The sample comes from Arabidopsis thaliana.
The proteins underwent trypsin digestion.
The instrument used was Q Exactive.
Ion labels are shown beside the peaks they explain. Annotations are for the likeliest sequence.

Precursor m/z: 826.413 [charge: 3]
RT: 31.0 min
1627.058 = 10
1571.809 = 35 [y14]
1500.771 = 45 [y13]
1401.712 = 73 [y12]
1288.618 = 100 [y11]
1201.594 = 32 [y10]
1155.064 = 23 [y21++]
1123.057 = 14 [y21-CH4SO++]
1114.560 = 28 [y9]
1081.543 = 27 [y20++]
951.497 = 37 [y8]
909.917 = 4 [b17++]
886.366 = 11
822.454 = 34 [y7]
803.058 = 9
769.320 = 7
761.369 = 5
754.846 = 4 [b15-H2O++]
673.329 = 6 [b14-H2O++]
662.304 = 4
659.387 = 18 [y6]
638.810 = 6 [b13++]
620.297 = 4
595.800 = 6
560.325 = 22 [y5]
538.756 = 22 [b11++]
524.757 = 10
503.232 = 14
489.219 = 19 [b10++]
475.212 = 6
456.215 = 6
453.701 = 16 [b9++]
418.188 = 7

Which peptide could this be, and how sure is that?
APM(ox)GTGTHHAVLSSYEYVSQGLR
Assignment confidence: high